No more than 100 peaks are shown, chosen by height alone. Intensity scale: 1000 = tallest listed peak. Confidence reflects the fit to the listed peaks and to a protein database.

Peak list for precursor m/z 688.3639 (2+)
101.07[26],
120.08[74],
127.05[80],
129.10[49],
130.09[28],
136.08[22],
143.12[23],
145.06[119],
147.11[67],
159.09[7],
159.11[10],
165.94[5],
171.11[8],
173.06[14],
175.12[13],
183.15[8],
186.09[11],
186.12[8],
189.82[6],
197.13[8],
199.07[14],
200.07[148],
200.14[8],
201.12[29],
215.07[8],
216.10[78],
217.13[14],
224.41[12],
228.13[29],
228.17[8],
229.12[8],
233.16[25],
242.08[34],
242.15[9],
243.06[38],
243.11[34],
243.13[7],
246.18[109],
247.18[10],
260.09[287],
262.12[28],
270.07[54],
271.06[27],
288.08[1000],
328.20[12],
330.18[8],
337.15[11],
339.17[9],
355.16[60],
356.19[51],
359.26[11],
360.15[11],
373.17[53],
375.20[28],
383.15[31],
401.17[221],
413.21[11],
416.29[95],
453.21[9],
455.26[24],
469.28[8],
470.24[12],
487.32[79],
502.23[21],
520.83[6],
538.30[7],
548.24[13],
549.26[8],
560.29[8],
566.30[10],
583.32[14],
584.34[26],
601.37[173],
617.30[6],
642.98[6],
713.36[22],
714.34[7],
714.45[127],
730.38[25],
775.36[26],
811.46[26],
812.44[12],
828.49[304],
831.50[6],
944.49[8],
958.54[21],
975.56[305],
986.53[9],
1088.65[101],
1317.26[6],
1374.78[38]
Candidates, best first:
1. (cam)-DDLFNINAGIVK | 0.85
2. D(cam)DLFNINAGIVK | 0.05
The fragments leave the site open.
Observed mass: 1374.713 Da
Residues whose order the peaks leave open: none
Assigned peaks (best match):
m/z 147.11: y1+
m/z 246.18: y2+
m/z 359.26: y3+
m/z 416.29: y4+
m/z 487.32: y5+
m/z 601.37: y6+
m/z 714.45: y7+
m/z 828.49: y8+
m/z 975.56: y9+
m/z 1088.65: y10+
m/z 173.06: b1+
m/z 288.08: b2+
m/z 401.17: b3+
m/z 548.24: b4+
m/z 775.36: b6+
m/z 129.10: y1-H2O+
m/z 130.09: y1-NH3+
m/z 228.17: y2-H2O+
m/z 584.34: y6-NH3+
m/z 811.46: y8-NH3+
m/z 958.54: y9-NH3+
m/z 270.07: b2-H2O+
m/z 383.15: b3-H2O+
m/z 145.06: a1+
m/z 260.09: a2+
m/z 373.17: a3+
m/z 143.12: int. GI-CO
m/z 171.11: int. GI
m/z 186.09: int. NA
m/z 200.14: int. NI-CO
m/z 201.12: int. DL-CO
m/z 228.13: int. NI
m/z 229.12: int. DL
m/z 242.15: int. AGI
m/z 243.11: int. NAG
m/z 262.12: int. FN
m/z 356.19: int. INAG
m/z 375.20: int. LFN
m/z 413.21: int. NINA
m/z 120.08: imm F
m/z 247.18: y2+ isotope

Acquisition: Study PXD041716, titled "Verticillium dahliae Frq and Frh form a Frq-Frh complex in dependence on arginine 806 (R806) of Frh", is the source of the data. Sample source (organism): Verticillium dahliae JR2. Recorded for this sample: strain: JR2; material: mycelium; medium: simulated xylem medium; time: 2 days; extract: GFP pull-down eluate. The proteins had been digested by trypsin. Tandem mass spectra were obtained on Q Exactive HF. Charge deconvolution was applied to those fragments whose charge was readable.